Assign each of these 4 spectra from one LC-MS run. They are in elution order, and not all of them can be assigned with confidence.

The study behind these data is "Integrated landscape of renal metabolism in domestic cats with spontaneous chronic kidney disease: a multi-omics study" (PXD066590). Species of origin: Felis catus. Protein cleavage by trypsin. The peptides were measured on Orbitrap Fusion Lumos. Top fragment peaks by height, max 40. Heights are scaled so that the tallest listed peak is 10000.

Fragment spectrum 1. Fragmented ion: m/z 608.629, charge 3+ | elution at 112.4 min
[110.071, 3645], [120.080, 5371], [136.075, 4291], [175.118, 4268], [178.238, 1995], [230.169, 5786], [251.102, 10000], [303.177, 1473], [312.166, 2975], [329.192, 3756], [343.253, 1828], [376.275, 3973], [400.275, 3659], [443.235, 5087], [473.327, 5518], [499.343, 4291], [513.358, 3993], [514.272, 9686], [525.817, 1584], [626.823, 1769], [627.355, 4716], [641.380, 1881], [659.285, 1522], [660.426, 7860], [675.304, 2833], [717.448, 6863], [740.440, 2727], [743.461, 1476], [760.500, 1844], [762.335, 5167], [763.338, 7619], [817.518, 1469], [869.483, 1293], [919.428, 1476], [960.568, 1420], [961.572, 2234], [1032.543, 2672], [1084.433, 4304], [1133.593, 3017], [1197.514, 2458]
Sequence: DYFGAHTYELLANPGR
Est. probability: 0.99
Cleavages seen: 9 of 15
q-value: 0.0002
Protein match: 6-phosphogluconate dehydrogenase, decarboxylating (PGD, A0ABI8A0Y7)
Assigned peaks: [(110.071, "immonium H"), (120.080, "immonium F"), (136.075, "immonium Y"), (175.118, "y1"), (251.102, "a2"), (312.166, "y3-17"), (329.192, "y3"), (443.235, "y4"), (514.272, "y5"), (626.823, "y11-18^2+"), (627.355, "y6"), (740.440, "y7"), (869.483, "y8"), (1032.543, "y9"), (1084.433, "b9"), (1133.593, "y10"), (1197.514, "b10")]

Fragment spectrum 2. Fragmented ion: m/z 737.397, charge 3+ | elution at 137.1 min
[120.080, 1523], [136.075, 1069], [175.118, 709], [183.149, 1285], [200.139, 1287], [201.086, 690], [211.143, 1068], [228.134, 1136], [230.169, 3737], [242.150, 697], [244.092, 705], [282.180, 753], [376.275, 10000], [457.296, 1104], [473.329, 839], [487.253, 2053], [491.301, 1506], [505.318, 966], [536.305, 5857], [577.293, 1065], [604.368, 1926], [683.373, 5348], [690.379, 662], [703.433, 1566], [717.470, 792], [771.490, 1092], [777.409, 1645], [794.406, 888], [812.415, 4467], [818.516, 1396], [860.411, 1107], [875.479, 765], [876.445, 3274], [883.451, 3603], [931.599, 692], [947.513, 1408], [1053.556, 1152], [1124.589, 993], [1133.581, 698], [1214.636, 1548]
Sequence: [+229.1629]-NIFVNGTTGEGLSLSVSER isolated at M+1
Est. probability: 0.75
Not ruled out: [+229.1629]-NIFVN[+0.9840]GTTGEGLSLSVSER (prob. 0.25)
The 1 Da shift has two readings: isotope or deamidation.
Protein match: N-acetylneuraminate lyase (NPL, A0ABI7WEC0)
Assigned peaks for the leading candidate: [(120.080, "immonium F"), (175.118, "y1"), (230.169, "cleaved tag"), (457.296, "b2"), (577.293, "y5"), (604.368, "b3"), (690.379, "y6"), (703.433, "b4"), (777.409, "y7"), (794.406, "y16-18^2+"), (947.513, "y9"), (1133.581, "y11")]

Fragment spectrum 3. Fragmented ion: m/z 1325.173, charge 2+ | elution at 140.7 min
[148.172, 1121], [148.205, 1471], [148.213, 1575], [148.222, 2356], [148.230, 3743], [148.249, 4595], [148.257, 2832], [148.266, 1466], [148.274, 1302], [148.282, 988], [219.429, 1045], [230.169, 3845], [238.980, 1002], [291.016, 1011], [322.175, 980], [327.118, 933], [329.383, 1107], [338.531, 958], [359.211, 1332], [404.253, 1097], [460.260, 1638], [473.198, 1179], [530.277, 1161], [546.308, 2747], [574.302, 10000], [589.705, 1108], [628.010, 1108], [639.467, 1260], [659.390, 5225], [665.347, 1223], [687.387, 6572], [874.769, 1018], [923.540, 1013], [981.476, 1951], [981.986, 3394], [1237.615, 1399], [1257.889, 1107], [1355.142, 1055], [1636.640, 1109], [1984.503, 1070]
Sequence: [+229.1629]-ETNIPPGTMAAVGLSWEEC[+57.0215]K[+229.1629] isolated at M+1
Est. probability: 0.65
Assigned peaks: [(230.169, "cleaved tag"), (359.211, "b1"), (460.260, "b2"), (546.308, "a3"), (574.302, "b3"), (659.390, "a4"), (665.347, "y3"), (687.387, "b4"), (981.476, "y16^2+"), (981.986, "y16^2+ iso1"), (1237.615, "y8")]

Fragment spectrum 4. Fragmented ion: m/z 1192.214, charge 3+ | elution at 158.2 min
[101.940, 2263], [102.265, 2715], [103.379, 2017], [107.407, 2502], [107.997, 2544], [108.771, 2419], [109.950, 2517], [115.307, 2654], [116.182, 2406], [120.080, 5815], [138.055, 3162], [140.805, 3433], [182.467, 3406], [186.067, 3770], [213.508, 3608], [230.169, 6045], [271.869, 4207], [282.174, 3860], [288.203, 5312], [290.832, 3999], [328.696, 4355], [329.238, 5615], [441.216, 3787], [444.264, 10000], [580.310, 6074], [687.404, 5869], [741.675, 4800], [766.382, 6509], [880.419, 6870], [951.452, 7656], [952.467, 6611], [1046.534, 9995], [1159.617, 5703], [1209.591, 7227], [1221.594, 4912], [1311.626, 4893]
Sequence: [+229.1629]-VN[+0.9840]GSYEALSGGSTSEGFEDFTGGVTEWYELR
Est. probability: 0.90
Cleavages seen: 8 of 30
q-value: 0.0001
Protein match: Calpain-1 catalytic subunit (IARS1, A0ABI7ZY33)
Assigned peaks: [(120.080, "immonium F"), (230.169, "cleaved tag"), (288.203, "y2"), (329.238, "b1"), (444.264, "b2"), (580.310, "y4"), (766.382, "y5"), (880.419, "b6"), (951.452, "b7"), (1046.534, "b8-18"), (1209.591, "y10")]